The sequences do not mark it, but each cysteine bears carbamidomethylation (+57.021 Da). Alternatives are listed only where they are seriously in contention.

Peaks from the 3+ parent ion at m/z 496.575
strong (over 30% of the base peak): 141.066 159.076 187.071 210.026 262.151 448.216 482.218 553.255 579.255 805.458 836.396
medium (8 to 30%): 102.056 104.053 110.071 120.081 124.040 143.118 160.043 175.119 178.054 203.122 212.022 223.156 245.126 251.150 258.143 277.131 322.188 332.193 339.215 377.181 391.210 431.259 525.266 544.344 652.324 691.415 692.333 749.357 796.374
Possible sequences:
* HIACAVSGLMADSR, probability 99%
Elemental formula: C60H102N20O20S2; Monoisotopic mass: 1486.7021 Da; Bonds covered: 12 of 13; Order not fixed by the main ion series: H1-I2
Peak identities: immonium M = 104.053, immonium H = 110.071, int AD-CO = 159.076, y1 = 175.119, int AD = 187.071, a2 = 223.156, y2-NH3 = 245.126, b2 = 251.150, int AVS = 258.143, y2 = 262.151, b5++ = 277.131, b3 = 322.188, y3 = 377.181, y4 = 448.216, b4 = 482.218, b5 = 553.255, y5 = 579.255, b6 = 652.324, y6 = 692.333, y7 = 749.357, b8 = 796.374, y8 = 836.396

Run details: Cleaved with trypsin. Spectra were recorded on Q Exactive using HCD fragmentation.